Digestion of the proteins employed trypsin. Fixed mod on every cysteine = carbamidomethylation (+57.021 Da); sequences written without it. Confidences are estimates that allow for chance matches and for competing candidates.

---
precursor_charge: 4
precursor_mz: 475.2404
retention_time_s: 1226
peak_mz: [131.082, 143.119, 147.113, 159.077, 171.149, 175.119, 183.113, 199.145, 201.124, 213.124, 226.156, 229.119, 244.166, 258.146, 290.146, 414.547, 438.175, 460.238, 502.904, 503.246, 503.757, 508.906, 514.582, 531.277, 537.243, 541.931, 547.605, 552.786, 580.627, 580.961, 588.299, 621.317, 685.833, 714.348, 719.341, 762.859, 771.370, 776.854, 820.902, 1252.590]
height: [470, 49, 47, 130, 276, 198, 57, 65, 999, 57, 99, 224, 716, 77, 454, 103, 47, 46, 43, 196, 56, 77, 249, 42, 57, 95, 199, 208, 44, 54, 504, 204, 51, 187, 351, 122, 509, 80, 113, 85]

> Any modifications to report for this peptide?
No.

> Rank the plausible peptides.
SAVVNGEHVTITERDDR
Confidence in the match: 0.99
Not ruled out: n/a

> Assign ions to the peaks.
m/z 131.08: a2
m/z 159.08: b2
m/z 171.15: int. VV-CO
m/z 175.12: y1
m/z 183.11: int. VT-H2O
m/z 199.15: int. VV
m/z 201.12: int. VT
m/z 258.15: b3
m/z 290.15: y2
m/z 414.55: y10 3+
m/z 438.18: int. NGEH
m/z 514.58: y13 3+
m/z 547.61: y14 3+
m/z 552.79: y9 2+
m/z 580.63: y15 3+
m/z 580.96: y15 3+ isotope
m/z 621.32: y10 2+
m/z 685.83: y11 2+
m/z 714.35: y12 2+
m/z 762.86: y13-NH3 2+
m/z 771.37: y13 2+
m/z 820.90: y14 2+
Further peaks fit a co-eluting peptide: DLMGATDPK (2+), giving y1 147.11, b2 229.12, y2 244.17, y4 460.24, y5 531.28, y6 588.30, y7 719.34